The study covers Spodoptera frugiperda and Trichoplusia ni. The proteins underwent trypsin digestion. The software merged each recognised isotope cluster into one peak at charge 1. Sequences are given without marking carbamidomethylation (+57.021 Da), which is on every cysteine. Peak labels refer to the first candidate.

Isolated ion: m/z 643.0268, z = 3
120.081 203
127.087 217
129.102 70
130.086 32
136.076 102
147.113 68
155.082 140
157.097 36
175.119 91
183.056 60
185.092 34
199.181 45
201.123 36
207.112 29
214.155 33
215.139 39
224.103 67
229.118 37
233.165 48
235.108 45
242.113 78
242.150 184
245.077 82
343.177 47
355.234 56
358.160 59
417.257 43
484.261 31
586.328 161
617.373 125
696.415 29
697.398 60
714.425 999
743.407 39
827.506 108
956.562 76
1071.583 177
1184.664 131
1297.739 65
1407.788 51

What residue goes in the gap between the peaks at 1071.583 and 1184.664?
Observed 113.081, residue mass 113.084, matched to leucine or isoleucine (L/I).

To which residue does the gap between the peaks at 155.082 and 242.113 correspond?
With a residue mass of 87.032, serine (S) matches the gap of 87.031.

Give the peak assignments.
y1 (147.113), y3 (417.257), y5 (617.373), y6 (714.425), y7 (827.506), y8 (956.562), y9 (1071.583), y10 (1184.664), y11 (1297.739), b2 (155.082), b3 (242.113), b7 (743.407), y1-H2O (129.102), y1-NH3 (130.086), y6-H2O (696.415), y6-NH3 (697.398), y12-H2O (1407.788), b3-H2O (224.103), b5-H2O (484.261), a2 (127.087), internal PS-CO (157.097), internal PS (185.092), internal SL (201.123), internal SF-CO (207.112), internal IQ-CO (214.155), internal ID (229.118), internal SF (235.108), internal IQ (242.150), internal DE (245.077), internal IQL (355.234), internal IDE (358.160), F immonium (120.081)

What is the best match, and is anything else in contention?
GPSFIQLIDELPSLNRK - 99%

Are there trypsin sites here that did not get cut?
1, namely after R16.